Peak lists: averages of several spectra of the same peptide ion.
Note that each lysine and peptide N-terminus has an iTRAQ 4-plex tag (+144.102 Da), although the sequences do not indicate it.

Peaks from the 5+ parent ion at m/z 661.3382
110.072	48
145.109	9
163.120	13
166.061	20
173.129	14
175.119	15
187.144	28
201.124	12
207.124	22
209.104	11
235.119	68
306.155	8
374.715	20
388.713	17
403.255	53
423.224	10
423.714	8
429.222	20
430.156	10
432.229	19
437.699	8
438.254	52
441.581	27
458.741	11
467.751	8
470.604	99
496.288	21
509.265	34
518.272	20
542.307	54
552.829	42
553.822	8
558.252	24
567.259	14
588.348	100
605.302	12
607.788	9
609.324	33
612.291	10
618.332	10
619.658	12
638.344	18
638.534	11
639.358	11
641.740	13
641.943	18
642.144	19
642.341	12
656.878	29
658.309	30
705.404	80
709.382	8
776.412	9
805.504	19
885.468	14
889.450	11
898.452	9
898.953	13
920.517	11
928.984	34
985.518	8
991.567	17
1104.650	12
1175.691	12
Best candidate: SQS[Phospho]LPHSATVTLSGTSDPHALADSALSKR
Estimated confidence: fair
Could also be: S[Phospho]QSLPHSATVTLSGTSDPHALADSALSKR [speculative]
Peak labels (top candidate): 110.072 Imm-H, 145.109 whole tag, 173.129 internal-TV-CO, 175.119 y1, 201.124 internal-TV, 207.124 internal-PH-CO, 209.104 internal-HA, 235.119 internal-PH, 306.155 internal-PHA, 388.713 b6-H3PO4++, 403.255 y6++, 429.222 b3-H3PO4, 432.229 b7-H3PO4++, 437.699 b6++, 438.254 y11+++, 467.751 b8-H3PO4++, 470.604 y12+++, 496.288 y8++, 518.272 b9-H3PO4++, 542.307 b4-H3PO4, 552.829 y9++, 558.252 b9-H2O++, 567.259 b9++, 588.348 y10++, 605.302 internal-PHALAD, 607.788 b10-H2O++, 618.332 b11-H3PO4++, 619.658 y17+++, 639.358 b5-H3PO4, 641.740 precursor-H3PO4^5, 641.943 precursor-H3PO4^5 13C, 642.144 precursor-H3PO4^5 13C2, 642.341 precursor-H3PO4^5 13C3, 656.878 y11++, 658.309 b11-H2O++, 705.404 y12++, 776.412 b6-H3PO4, 805.504 y6, 885.468 y16++, 898.452 b17-H3PO4++, 898.953 b17-H3PO4++ 13C, 928.984 y17++, 985.518 y18++, 991.567 y8, 1104.650 y9, 1175.691 y10

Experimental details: In terms of species, the sample is from Mus musculus. Fragment ions were generated by HCD.